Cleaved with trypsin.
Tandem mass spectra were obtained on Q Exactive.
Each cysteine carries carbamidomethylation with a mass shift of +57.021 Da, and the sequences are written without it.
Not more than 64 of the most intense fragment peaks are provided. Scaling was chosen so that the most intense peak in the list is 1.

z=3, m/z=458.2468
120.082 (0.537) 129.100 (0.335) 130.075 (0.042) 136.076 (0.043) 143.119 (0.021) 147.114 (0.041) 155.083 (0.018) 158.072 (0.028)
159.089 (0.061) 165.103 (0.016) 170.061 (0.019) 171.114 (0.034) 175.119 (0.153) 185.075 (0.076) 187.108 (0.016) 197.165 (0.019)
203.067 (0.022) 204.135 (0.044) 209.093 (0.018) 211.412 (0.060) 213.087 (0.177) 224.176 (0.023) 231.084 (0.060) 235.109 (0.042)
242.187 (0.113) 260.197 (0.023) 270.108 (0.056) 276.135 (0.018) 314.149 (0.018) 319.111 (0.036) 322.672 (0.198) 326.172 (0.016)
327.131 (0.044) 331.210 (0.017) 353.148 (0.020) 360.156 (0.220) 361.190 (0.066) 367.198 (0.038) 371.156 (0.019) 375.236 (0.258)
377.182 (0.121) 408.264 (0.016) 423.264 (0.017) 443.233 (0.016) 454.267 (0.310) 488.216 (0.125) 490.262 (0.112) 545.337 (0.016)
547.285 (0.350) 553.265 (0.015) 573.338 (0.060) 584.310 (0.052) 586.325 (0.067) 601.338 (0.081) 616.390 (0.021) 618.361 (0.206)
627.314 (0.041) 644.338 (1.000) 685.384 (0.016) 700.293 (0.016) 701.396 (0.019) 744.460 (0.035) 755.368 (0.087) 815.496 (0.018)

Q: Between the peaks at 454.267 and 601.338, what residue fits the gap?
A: Here the gap is 147.071, a match for phenylalanine (F) with its residue mass of 147.068.

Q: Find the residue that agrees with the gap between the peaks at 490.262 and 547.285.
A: The observed gap, 57.023, agrees with the residue mass of glycine (G), 57.021.

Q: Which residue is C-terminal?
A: That is arginine (R).

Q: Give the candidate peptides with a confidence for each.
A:
  KLPDFQPGDTVR 0.99

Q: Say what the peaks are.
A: 644.338: y(6); 120.082: Imm-F; 547.285: y(5); 454.267: b(4); 375.236: y(3); 360.156: internal PDF; 322.672: y(6)²⁺; 213.087: internal PD; 175.119: y(1); 488.216: internal PDFQ; 242.187: b(2); 490.262: y(4); 755.368: y(7)-NH3; 601.338: b(5); 573.338: a(5); 270.108: internal PGD; 584.310: b(5)-NH3; 627.314: y(6)-NH3; 224.176: b(2)-H2O; 371.156: internal PGDT; 155.083: internal PG; 276.135: internal FQ; 326.172: internal LPD

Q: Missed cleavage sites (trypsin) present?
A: Uncut after K1; total 1.

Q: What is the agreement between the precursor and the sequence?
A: The m/z calculates to 458.2455, so the error is +2.8 ppm.

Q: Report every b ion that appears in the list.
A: b2, b4 and b5.